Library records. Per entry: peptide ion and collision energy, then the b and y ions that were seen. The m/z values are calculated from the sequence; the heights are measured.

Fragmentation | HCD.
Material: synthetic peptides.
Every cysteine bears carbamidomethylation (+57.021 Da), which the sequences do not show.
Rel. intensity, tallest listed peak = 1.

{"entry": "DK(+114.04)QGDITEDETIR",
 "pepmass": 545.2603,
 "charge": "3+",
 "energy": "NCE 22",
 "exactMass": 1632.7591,
 "productMz": [175.119,288.203,317.164,329.643,358.172,381.685,386.185,389.251,432.209,436.709,486.231,488.751,501.230,518.293,558.744,623.265,633.320,638.804,658.279,762.363,771.363,863.411,872.411,1001.453],
 "abundance": [0.18,0.11,0.05,0.05,0.16,0.13,0.05,0.20,0.39,0.34,0.16,0.10,0.15,0.28,0.10,0.06,1.00,0.20,0.45,0.85,0.60,0.61,0.19,0.05],
 "ann": ["y1","y2","y5²⁺","b5²⁺","b2","y6²⁺","b6²⁺","y3","y7²⁺","b7²⁺","b3","y8²⁺","b8²⁺","y4","b9²⁺","b10²⁺","y5","y11²⁺","b5","y6","b6","y7","b7","b8"]}

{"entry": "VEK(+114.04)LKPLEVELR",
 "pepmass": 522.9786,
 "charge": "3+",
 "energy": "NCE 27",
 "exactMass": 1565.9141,
 "productMz": [175.119,229.118,258.661,288.203,356.721,405.248,417.246,428.250,461.790,471.256,492.298,516.314,526.311,548.840,575.845,584.340,640.366,645.357,669.909,696.909,712.435,734.430,758.441,855.493,922.572,983.588,1051.615,1096.672],
 "abundance": [0.03,0.26,0.02,0.16,0.08,0.04,0.11,0.55,0.05,0.16,0.14,0.24,0.07,0.16,0.03,0.21,0.03,0.28,1.00,0.01,0.07,0.68,0.10,0.40,0.02,0.03,0.04,0.01],
 "ann": ["y1","b2","y4²⁺","y2","b5²⁺","b6²⁺","y3","y7²⁺","b7²⁺","b3","y8²⁺","y4","b8²⁺","y9²⁺","b9²⁺","b4","b10²⁺","y5","y10²⁺","b11²⁺","b5","y11²⁺","y6","y7","b7","y8","b8","y9"]}

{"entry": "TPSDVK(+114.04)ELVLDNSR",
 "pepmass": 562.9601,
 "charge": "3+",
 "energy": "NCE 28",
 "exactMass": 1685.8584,
 "productMz": [175.119,199.108,262.151,286.140,302.656,352.190,371.690,376.194,401.167,408.732,436.211,491.221,492.753,500.235,542.288,594.323,598.830,604.305,643.857,703.373,742.373,744.886,793.413,816.457,871.416,945.500,984.500,1083.568],
 "abundance": [0.02,0.09,0.02,0.01,0.07,0.04,0.04,0.16,0.06,0.01,0.05,0.47,0.14,0.12,0.07,0.04,0.01,1.00,0.02,0.41,0.04,0.04,0.03,0.10,0.07,0.05,0.08,0.02],
 "ann": ["y1","b2","y2","b3","y5²⁺","y6²⁺","b6²⁺","y3","b4","y7²⁺","b7²⁺","y4","b8²⁺","b5","b9²⁺","y9²⁺","b10²⁺","y5","y10²⁺","y6","b6","y12²⁺","y13²⁺","y7","b7","y8","b8","b9"]}

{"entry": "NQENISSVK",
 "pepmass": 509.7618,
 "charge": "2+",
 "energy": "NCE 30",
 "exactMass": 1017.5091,
 "productMz": [147.113,243.109,246.181,333.213,372.151,420.245,452.740,486.194,533.329,599.278,647.372,776.415,904.473],
 "abundance": [0.44,0.57,0.20,0.31,0.12,0.72,0.05,0.05,0.23,0.07,0.61,1.00,0.02],
 "ann": ["y1","b2","y2","y3","b3","y4","y8²⁺","b4","y5","b5","y6","y7","y8"]}

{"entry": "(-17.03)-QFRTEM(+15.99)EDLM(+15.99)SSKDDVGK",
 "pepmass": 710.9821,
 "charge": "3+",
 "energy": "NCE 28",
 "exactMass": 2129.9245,
 "productMz": [147.113,204.134,303.203,374.695,396.671,415.209,418.230,461.192,491.729,518.706,533.257,548.271,575.248,605.785,645.299,648.765,661.352,670.306,743.824,748.384,792.334,808.345,835.416,857.358,858.869,914.872,921.377,964.406,982.451,992.917,1036.404,1149.488,1296.524,1470.588],
 "abundance": [0.36,0.67,0.97,0.03,0.07,0.04,0.22,0.07,0.29,0.34,0.14,0.62,0.07,0.09,0.29,0.09,0.13,0.11,0.04,0.26,0.23,0.04,0.68,0.16,0.05,0.91,0.15,0.12,0.31,0.06,1.00,0.39,0.12,0.05],
 "ann": ["y1","y2","y3","y7²⁺","b6²⁺","b3","y4","b7²⁺","y9²⁺","b8²⁺","y5","y10²⁺","b9²⁺","y11²⁺","b5","b10²⁺","y6","y12²⁺","y13²⁺","y7","b6","y14²⁺","y8","b14²⁺","y15²⁺","b15²⁺","b7","b16²⁺","y9","b17²⁺","b8","b9","b10","b12"]}

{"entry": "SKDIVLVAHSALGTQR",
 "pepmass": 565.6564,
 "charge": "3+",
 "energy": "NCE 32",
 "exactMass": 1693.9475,
 "productMz": [175.119,216.134,272.160,331.161,404.225,435.233,444.245,461.247,470.752,482.285,520.286,525.801,543.314,561.319,574.331,576.828,617.861,626.362,645.368,646.372,656.398,682.904,732.400,740.418,755.466,826.503,869.459,940.496,1039.564,1152.648,1251.717],
 "abundance": [0.14,0.49,0.02,0.33,0.04,0.38,0.13,0.28,0.21,0.07,0.26,0.05,0.08,0.03,0.25,0.44,0.05,0.52,0.34,0.08,0.11,0.36,0.90,1.00,0.03,0.09,0.55,0.58,0.25,0.13,0.03],
 "ann": ["y1","b2","b5²⁺","b3","y3","y8²⁺","b4","y4","y9²⁺","b9²⁺","y10²⁺","b10²⁺","b5","b11²⁺","y5","y11²⁺","b12²⁺","y12²⁺","y6","b13²⁺","b6","y13²⁺","y7","y14²⁺","b7","b8","y8","y9","y10","y11","y12"]}

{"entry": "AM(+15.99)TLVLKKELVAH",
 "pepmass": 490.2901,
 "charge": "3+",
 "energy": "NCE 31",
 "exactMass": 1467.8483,
 "productMz": [156.077,219.080,227.114,320.127,326.182,348.706,412.753,433.212,439.266,469.295,518.829,568.309,575.371,625.895,696.404,699.413,937.583,1036.651],
 "abundance": [1.00,0.16,0.18,0.06,0.05,0.07,0.06,0.02,0.07,0.28,0.21,0.10,0.15,0.57,0.18,0.09,0.07,0.03],
 "ann": ["y1","b2","y2","b3","y3","y6²⁺","y7²⁺","b4","y4","y8²⁺","y9²⁺","y5","y10²⁺","y11²⁺","y6","y12²⁺","y8","y9"]}

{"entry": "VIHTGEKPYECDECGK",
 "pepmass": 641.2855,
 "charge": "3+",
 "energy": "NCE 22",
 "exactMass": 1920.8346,
 "productMz": [213.160,350.219,364.165,451.266,493.208,577.796,579.216,637.330,643.263,657.811,715.324,736.295,765.425,768.265,779.846,786.819,855.348,1157.424],
 "abundance": [0.13,0.43,0.07,0.17,0.07,0.07,0.13,0.03,0.07,0.03,0.13,0.50,0.07,0.07,0.07,1.00,0.87,0.03],
 "ann": ["b2","b3","y3","b4","y4","b10²⁺","y9²⁺","b6","y10²⁺","b11²⁺","b12²⁺","y12²⁺","b7","y6","b13²⁺","y13²⁺","y14²⁺","y9"]}

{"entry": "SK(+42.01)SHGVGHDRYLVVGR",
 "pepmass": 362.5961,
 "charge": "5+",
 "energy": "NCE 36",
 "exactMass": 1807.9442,
 "productMz": [166.108,173.092,175.119,232.140,241.622,258.145,270.132,331.209,345.177,368.516,430.277,431.767,474.220,482.236,489.280,539.257,543.361,552.271,557.809,586.320,633.802,635.854,638.326,664.365,695.347,706.425],
 "abundance": [0.01,0.09,0.56,0.83,0.05,0.15,0.02,1.00,0.08,0.09,0.14,0.14,0.02,0.02,0.11,0.06,0.04,0.17,0.05,0.10,0.02,0.02,0.04,0.12,0.02,0.06],
 "ann": ["y3²⁺","b3²⁺","y1","y2","b4²⁺","b2","b5²⁺","y3","b3","b10³⁺","y4","y7²⁺","b9²⁺","b4","y8²⁺","b5","y5","b10²⁺","y9²⁺","y10²⁺","b11²⁺","y11²⁺","b6","y12²⁺","b7","y6"]}

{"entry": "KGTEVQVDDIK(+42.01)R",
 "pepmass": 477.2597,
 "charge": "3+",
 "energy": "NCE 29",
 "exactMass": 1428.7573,
 "productMz": [175.119,229.658,258.145,287.171,322.174,344.685,345.224,394.219,416.214,458.309,515.282,573.336,643.341,688.362,742.409,787.431,857.436,915.489,972.463],
 "abundance": [0.13,0.04,0.03,0.04,0.08,0.03,0.33,0.01,0.29,0.31,0.54,0.53,0.47,1.00,0.06,0.43,0.01,0.01,0.06],
 "ann": ["y1","y3²⁺","b5²⁺","b3","b6²⁺","y5²⁺","y2","y6²⁺","b4","y3","b5","y4","b6","y5","b7","y6","b8","y7","b9"]}